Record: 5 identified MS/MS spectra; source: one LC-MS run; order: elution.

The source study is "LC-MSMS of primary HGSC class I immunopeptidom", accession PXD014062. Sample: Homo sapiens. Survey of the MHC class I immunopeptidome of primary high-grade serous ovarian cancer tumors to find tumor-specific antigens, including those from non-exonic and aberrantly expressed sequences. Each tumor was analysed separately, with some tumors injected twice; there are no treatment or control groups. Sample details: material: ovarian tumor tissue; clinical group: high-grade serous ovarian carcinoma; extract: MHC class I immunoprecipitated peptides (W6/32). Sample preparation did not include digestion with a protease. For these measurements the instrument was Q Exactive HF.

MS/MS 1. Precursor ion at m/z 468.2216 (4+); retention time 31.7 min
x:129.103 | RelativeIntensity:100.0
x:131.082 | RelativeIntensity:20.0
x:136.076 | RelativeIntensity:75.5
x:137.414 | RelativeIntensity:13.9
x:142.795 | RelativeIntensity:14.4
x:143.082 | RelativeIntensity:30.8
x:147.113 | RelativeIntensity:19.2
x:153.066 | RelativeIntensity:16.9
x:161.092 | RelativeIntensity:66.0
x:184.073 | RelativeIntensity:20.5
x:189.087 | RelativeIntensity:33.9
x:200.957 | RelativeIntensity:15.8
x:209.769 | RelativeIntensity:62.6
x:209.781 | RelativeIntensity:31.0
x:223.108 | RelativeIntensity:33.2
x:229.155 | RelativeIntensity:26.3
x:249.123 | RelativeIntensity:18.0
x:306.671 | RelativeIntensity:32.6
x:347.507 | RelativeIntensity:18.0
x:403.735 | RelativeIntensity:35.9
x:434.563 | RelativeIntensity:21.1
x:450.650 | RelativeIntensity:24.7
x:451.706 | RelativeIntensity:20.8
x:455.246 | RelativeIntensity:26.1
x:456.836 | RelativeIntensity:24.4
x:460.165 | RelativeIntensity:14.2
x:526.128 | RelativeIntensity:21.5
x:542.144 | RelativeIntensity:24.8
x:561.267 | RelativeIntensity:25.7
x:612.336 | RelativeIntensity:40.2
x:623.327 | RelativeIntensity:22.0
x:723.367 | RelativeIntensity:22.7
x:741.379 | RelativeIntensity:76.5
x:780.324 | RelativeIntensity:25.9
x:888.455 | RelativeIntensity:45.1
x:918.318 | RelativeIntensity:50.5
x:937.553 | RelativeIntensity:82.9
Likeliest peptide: TSYNRGDSTFESKSYK - 90%
Calculated monoisotopic mass: 1868.8541 Da
Error: +1.7 ppm
Backbone bonds with an ion: 5 of 15
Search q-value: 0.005
From protein: Fibrinogen alpha chain (FGA, P02671)
Protein positions: 587-602
Organism: Homo sapiens
Residues whose order the peaks leave open: T1-S2, Y3-T9, S12-Y15
Annotation: 147.113 = y1 | 612.336 = y5 | 306.671 = y5²⁺ | 741.379 = y6 | 888.455 = y7 | 561.267 = y14³⁺ | 189.087 = b2 | 129.103 = y1-H2O | 723.367 = y6-H2O | 161.092 = a2 | 136.076 = Y immonium

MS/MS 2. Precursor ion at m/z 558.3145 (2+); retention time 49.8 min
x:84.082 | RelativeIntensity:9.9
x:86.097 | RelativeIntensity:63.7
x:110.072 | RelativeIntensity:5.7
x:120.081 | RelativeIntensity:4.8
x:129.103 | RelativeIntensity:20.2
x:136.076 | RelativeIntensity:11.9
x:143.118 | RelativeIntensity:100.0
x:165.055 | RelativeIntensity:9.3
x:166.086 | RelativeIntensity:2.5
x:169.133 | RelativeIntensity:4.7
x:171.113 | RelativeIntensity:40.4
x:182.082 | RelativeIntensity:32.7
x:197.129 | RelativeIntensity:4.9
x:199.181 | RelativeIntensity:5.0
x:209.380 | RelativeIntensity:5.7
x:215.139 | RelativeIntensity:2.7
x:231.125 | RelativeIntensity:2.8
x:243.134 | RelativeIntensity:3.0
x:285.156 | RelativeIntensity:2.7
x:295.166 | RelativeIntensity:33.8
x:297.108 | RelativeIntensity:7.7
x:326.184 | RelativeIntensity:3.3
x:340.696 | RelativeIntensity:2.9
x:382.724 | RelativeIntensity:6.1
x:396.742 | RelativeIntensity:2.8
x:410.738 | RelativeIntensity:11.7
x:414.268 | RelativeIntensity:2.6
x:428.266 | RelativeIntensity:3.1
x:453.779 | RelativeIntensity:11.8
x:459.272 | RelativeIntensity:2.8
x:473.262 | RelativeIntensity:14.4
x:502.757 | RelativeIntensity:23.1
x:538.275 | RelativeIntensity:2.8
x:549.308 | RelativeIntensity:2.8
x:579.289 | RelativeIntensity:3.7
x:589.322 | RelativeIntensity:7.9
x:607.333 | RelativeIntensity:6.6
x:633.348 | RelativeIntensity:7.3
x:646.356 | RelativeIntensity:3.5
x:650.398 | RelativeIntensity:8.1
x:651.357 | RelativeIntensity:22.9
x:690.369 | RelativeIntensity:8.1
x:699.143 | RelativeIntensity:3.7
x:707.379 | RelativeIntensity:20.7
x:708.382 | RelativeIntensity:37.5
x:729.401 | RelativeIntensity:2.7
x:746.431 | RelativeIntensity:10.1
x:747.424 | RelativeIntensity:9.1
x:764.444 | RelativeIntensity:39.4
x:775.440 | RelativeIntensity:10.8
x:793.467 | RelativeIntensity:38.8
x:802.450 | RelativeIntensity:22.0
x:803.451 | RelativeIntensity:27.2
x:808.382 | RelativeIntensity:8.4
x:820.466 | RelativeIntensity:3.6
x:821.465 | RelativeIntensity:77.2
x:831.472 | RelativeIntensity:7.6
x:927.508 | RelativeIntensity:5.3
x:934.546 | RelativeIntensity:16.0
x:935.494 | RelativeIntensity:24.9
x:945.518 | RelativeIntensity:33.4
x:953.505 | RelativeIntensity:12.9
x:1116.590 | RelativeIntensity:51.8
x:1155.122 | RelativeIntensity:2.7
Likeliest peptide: AVNGKHTLLY - 99%
Calculated monoisotopic mass: 1114.6135 Da
Error: +0.9 ppm
Backbone bonds with an ion: 7 of 9
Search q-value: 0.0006
From protein: Galectin-8 (LGALS8, O00214)
Protein positions: 117-126
Organism: Homo sapiens
Residues whose order the peaks leave open: A1-V2, G4-K5
Annotation: 182.082 = y1 | 295.166 = y2 | 646.356 = y5 | 831.472 = y7 | 945.518 = y8 | 473.262 = y8²⁺ | 171.113 = b2 | 285.156 = b3 | 607.333 = b6 | 708.382 = b7 | 821.465 = b8 | 934.546 = b9 | 927.508 = y8-H2O | 589.322 = b6-H2O | 690.369 = b7-H2O | 803.451 = b8-H2O | 143.118 = a2 | 793.467 = a8 | 549.308 = precursor-H2O²⁺ | 197.129 = internal TL-H2O | 215.139 = internal TL | 84.082 = K-NH3 immonium | 86.097 = L/I immonium | 110.072 = H immonium | 136.076 = Y immonium

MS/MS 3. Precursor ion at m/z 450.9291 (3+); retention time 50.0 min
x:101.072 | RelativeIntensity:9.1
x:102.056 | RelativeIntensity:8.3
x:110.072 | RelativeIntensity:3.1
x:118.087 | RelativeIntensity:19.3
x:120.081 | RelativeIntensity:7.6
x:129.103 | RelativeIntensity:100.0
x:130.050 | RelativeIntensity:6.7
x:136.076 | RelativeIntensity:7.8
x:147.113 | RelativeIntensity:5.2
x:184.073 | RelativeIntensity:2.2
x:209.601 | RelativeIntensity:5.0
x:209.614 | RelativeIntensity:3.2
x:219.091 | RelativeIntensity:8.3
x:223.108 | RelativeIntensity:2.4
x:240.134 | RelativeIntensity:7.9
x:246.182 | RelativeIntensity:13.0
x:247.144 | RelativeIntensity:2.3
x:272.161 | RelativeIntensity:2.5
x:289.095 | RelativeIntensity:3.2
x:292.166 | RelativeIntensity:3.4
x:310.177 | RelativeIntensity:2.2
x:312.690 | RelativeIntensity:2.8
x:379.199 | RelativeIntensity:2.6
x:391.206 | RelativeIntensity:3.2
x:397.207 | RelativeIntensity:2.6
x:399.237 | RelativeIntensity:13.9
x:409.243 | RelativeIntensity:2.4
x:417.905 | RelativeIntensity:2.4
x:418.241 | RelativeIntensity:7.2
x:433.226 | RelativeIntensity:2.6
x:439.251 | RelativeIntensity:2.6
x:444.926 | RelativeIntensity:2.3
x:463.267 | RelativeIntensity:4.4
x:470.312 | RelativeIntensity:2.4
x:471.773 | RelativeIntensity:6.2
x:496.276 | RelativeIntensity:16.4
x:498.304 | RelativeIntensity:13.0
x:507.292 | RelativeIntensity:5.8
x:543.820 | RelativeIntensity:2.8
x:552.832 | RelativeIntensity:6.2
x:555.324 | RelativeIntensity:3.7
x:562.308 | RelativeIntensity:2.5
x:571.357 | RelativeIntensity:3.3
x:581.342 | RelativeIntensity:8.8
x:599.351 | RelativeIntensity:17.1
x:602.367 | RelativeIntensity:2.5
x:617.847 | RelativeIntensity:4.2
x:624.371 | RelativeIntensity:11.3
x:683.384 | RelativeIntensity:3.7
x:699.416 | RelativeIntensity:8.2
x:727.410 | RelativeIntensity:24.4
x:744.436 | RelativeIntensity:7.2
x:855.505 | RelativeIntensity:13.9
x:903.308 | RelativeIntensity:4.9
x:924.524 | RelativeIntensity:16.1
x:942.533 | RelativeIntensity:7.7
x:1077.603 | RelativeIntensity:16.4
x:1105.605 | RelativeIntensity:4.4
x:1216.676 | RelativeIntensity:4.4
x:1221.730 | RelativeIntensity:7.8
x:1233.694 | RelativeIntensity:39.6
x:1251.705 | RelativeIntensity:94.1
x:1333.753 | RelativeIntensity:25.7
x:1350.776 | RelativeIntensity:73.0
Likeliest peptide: [Acetyl]-SIRVTQKSYKV - 99%
Calculated monoisotopic mass: 1349.7667 Da
Error: -0.9 ppm
Backbone bonds with an ion: 9 of 10
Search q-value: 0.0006
From protein: Keratin, type II cytoskeletal 8 (KRT8, P05787)
Protein positions: 2-12
Organism: Homo sapiens
Residues whose order the peaks leave open: I2-R3
Annotation: 118.087 = y1 | 246.182 = y2 | 409.243 = y3 | 496.276 = y4 | 624.371 = y5 | 312.690 = y5²⁺ | 1221.730 = y10 | 130.050 = b1 | 399.237 = b3 | 498.304 = b4 | 599.351 = b5 | 727.410 = b6 | 855.505 = b7 | 942.533 = b8 | 471.773 = b8²⁺ | 1105.605 = b9 | 1233.694 = b10 | 418.241 = y7-H2O²⁺ | 602.367 = y10-H2O²⁺ | 581.342 = b5-H2O | 924.524 = b8-H2O | 1216.676 = b10-NH3 | 102.056 = a1 | 470.312 = a4 | 571.357 = a5 | 699.416 = a6 | 1077.603 = a9 | 444.926 = precursor-H2O³⁺ | 1350.776 = precursor | 379.199 = internal KSY | 507.292 = internal KSYK | 101.072 = Q immonium | 136.076 = Y immonium

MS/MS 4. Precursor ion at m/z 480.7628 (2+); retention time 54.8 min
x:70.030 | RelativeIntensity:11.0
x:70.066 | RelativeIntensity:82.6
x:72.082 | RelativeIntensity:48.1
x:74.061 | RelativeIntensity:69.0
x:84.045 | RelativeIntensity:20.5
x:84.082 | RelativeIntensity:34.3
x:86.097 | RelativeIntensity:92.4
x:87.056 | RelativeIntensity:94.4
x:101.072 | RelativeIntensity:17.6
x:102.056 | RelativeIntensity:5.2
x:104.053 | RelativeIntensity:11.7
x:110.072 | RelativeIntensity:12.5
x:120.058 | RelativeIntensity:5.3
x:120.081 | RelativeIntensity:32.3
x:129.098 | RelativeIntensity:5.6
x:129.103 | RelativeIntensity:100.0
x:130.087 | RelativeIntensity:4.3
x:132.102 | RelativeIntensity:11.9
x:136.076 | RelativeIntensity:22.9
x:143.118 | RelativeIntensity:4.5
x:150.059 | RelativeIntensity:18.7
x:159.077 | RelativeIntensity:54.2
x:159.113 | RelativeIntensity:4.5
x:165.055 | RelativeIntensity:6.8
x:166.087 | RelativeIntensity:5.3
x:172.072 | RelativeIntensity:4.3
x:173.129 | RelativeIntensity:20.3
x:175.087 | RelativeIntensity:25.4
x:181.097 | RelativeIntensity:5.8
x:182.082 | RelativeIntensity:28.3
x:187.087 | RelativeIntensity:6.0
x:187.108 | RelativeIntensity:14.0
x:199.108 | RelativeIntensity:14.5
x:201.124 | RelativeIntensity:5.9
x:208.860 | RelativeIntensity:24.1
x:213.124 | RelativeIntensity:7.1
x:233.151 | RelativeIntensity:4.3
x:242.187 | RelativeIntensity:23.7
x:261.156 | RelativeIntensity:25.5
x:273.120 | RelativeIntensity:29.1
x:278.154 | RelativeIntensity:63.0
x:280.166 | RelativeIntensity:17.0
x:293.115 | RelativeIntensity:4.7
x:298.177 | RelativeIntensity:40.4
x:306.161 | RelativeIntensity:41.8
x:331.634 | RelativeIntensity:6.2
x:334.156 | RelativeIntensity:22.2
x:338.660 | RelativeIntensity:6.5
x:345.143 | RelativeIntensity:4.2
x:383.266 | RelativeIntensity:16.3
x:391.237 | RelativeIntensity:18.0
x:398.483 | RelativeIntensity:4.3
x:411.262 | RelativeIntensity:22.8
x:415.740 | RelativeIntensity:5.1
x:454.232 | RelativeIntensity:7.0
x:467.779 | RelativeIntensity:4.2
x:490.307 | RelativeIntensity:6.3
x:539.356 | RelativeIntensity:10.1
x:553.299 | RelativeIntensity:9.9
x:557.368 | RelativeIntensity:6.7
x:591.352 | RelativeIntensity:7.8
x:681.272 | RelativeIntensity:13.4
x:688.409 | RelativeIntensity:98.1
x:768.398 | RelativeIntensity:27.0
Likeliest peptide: TGNPTVIKM - 99%
Calculated monoisotopic mass: 959.5110 Da
Error: +0.0 ppm
Backbone bonds with an ion: 7 of 8
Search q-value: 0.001
Residues whose order the peaks leave open: T1-G2
Annotation: 150.059 = y1 | 278.154 = y2 | 391.237 = y3 | 490.307 = y4 | 591.352 = y5 | 688.409 = y6 | 159.077 = b2 | 273.120 = b3 | 74.061 = a1 | 172.072 = internal GN | 173.129 = internal TV-CO | 181.097 = internal PT-H2O | 199.108 = internal PT | 201.124 = internal TV | 242.187 = internal IK | 280.166 = internal PTV-H2O | 298.177 = internal PTV | 411.262 = internal PTVI | 539.356 = internal PTVIK | 70.066 = P immonium | 72.082 = V immonium | 84.082 = K-NH3 immonium | 86.097 = L/I immonium | 87.056 = N immonium | 104.053 = M immonium

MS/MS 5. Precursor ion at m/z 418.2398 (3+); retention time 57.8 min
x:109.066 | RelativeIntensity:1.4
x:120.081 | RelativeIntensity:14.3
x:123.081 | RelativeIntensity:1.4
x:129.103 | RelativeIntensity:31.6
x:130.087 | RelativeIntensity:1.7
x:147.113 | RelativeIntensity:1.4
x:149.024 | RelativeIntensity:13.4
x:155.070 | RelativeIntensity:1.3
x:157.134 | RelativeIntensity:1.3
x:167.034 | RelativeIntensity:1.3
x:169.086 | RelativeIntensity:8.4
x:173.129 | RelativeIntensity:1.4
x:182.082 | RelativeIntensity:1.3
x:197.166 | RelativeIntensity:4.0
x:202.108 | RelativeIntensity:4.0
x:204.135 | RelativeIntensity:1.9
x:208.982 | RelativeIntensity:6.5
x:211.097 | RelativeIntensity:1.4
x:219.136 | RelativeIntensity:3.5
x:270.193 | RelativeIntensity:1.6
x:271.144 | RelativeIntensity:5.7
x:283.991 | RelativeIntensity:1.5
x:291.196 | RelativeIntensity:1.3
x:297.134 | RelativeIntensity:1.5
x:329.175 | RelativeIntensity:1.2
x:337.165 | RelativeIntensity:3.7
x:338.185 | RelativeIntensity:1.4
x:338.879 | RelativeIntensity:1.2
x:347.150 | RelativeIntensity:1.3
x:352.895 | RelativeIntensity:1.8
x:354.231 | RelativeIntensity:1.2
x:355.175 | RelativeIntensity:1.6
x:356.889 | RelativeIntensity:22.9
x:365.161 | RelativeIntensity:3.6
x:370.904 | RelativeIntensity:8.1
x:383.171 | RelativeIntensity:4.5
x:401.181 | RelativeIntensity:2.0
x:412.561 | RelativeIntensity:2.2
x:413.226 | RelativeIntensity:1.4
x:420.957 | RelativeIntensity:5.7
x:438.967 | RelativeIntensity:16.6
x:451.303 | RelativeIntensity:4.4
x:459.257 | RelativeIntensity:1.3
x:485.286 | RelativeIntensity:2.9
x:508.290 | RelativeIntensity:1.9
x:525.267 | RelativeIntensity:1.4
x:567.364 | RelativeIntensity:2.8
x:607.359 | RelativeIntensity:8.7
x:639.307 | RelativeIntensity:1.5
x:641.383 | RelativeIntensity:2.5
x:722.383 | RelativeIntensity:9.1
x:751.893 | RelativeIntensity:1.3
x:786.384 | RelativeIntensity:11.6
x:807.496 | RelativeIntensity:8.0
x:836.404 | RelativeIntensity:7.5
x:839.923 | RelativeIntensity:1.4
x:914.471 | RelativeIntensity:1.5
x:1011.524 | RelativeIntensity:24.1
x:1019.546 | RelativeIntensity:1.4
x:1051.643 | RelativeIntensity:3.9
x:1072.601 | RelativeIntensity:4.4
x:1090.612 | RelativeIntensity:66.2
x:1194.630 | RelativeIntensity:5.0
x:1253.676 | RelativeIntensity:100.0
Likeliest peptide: KLPKFNFSGSK - 90%
Calculated monoisotopic mass: 1251.6976 Da
Error: +0.0 ppm
Backbone bonds with an ion: 6 of 10
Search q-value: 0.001
From protein: Neuroblast differentiation-associated protein AHNAK (AHNAK, Q09666)
Protein positions: 3353-3363
Organism: Homo sapiens
Residues whose order the peaks leave open: K1-L2, F7-S10
Annotation: 147.113 = y1 | 525.267 = y5 | 639.307 = y6 | 786.384 = y7 | 914.471 = y8 | 1011.524 = y9 | 129.103 = y1-H2O | 130.087 = y1-NH3 | 412.561 = precursor-NH3³⁺ | 120.081 = F immonium